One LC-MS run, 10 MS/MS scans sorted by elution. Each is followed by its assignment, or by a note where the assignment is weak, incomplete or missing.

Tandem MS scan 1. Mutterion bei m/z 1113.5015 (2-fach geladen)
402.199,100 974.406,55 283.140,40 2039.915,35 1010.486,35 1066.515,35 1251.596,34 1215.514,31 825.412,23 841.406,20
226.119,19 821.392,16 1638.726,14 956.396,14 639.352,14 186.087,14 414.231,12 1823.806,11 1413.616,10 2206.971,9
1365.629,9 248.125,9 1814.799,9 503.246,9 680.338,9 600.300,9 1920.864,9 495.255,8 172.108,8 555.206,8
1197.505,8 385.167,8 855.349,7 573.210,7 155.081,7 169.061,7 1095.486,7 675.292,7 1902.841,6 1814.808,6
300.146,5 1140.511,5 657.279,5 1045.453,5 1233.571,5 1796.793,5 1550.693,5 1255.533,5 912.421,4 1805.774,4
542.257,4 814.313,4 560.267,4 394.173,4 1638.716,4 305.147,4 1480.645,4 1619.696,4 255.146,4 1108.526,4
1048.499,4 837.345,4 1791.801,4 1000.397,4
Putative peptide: unassigned

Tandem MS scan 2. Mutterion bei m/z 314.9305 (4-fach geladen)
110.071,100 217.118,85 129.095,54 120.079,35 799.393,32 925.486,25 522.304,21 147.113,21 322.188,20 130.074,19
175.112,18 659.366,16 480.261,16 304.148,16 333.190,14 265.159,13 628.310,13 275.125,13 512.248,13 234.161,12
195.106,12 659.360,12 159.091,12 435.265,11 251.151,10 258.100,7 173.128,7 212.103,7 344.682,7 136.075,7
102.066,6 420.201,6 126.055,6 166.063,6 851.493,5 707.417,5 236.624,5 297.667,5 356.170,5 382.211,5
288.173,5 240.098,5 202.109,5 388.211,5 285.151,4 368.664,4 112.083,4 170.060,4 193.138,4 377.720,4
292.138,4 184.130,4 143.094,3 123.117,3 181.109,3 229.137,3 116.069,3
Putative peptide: LHHPLHSLFR, probability 80%
Assignments: 110.071 is immonium H, 120.079 is immonium F, 130.074 is b3^3, 251.151 is b2, 322.188 is y2, 377.720 is y6-18^2, 388.211 is b3, 435.265 is y3, 522.304 is y4, 659.360 is y5, 851.493 is y7-18

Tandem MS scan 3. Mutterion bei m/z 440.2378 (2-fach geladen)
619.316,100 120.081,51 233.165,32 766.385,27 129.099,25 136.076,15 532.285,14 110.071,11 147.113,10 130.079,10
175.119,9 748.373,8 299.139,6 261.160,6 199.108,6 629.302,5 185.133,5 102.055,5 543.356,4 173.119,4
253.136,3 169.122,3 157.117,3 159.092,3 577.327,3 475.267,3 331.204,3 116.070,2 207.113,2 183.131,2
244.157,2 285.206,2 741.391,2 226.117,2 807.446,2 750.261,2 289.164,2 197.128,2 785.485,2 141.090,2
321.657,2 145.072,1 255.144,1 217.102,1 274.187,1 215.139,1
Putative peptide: LFSGSNVR, probability 95%
Monoisotopic mass: 878.4610 Da; Error: +0.0 ppm
Assignments: 120.081 is immonium F, 175.119 is y1, 233.165 is a2, 261.160 is b2, 274.187 is y2, 475.267 is y4, 532.285 is y5, 619.316 is y6, 748.373 is y7-18, 766.385 is y7

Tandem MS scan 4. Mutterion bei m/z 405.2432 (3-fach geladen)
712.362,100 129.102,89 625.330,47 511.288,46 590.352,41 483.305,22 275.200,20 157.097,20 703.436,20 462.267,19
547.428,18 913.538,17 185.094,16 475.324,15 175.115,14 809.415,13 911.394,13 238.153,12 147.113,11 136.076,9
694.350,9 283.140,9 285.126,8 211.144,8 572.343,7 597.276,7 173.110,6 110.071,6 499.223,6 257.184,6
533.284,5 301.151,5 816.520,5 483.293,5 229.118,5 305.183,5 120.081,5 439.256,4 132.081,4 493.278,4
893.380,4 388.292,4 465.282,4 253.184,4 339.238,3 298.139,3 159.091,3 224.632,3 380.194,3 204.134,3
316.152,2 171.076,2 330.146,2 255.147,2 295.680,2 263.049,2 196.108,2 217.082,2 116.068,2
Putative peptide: no reliable match

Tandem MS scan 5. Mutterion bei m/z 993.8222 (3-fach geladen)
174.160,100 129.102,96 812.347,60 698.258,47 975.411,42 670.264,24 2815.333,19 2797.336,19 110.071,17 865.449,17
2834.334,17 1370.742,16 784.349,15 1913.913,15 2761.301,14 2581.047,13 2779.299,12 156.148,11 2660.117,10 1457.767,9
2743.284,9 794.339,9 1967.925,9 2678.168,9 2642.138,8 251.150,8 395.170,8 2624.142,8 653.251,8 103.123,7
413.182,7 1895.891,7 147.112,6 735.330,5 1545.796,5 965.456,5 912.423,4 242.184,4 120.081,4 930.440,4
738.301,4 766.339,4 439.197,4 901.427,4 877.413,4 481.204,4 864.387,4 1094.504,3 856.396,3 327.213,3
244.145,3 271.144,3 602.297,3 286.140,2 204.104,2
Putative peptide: unidentified

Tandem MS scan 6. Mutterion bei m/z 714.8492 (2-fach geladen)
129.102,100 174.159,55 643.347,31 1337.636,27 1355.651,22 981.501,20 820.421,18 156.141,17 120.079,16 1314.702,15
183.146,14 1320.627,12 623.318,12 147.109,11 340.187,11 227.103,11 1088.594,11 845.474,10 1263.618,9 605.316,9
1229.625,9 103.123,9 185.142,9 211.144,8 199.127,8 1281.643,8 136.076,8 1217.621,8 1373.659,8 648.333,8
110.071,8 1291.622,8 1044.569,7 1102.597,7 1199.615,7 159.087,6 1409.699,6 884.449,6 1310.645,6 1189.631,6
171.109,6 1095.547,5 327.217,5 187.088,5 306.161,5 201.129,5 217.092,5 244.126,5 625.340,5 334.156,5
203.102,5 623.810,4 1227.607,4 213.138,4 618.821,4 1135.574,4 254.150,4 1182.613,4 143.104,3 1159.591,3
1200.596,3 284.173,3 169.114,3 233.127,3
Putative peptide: FWNPPTQYTFK, probability 75%
Assignments: 120.079 is immonium F, 129.102 is y1-18, 136.076 is immonium Y, 306.161 is a2, 334.156 is b2, 884.449 is y7, 981.501 is y8, 1095.547 is y9, 1263.618 is y10-18, 1281.643 is y10

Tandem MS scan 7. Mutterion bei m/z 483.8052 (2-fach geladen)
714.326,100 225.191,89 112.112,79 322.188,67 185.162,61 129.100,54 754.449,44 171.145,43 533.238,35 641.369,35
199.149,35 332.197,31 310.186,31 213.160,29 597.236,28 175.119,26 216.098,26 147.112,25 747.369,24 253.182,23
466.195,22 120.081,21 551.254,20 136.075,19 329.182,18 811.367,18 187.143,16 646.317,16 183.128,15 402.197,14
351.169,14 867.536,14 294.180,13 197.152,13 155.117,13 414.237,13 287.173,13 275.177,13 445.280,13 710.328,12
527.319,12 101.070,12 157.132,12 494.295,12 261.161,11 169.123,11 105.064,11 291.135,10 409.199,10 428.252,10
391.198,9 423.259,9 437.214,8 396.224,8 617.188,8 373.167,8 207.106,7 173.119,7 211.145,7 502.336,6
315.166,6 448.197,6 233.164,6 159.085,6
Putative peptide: no confident match

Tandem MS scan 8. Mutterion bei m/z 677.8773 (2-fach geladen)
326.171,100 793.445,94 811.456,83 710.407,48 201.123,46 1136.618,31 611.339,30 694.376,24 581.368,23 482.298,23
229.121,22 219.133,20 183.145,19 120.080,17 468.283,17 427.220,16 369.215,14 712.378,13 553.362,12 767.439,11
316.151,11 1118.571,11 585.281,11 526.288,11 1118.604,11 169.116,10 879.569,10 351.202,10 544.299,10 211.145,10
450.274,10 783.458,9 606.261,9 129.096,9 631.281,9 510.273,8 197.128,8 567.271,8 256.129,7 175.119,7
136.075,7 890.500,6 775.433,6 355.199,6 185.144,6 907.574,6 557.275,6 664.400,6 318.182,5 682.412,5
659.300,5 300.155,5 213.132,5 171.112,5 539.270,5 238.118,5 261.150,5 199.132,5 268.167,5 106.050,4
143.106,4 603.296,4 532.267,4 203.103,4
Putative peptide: unknown

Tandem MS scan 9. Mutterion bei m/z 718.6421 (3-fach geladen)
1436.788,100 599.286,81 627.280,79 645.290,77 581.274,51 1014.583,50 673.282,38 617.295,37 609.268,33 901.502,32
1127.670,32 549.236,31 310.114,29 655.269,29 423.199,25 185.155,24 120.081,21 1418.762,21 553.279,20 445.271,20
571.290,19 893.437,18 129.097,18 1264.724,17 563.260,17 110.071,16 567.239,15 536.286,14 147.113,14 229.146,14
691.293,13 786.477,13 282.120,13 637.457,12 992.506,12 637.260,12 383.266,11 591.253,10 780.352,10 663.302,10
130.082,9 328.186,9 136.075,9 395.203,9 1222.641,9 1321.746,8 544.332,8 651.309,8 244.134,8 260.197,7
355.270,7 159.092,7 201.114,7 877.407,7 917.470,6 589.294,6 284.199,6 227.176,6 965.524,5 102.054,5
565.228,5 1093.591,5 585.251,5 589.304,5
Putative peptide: no reliable match

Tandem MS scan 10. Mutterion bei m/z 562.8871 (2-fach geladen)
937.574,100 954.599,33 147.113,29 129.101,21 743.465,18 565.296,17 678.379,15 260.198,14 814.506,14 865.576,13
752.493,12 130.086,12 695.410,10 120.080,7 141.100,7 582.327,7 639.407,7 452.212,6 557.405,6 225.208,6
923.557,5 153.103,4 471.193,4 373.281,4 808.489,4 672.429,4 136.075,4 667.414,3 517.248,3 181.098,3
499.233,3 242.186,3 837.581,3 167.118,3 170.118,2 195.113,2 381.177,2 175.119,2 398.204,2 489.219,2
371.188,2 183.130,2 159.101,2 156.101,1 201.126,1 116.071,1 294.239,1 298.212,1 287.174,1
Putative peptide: no confident match

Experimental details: Protein cleavage by trypsin.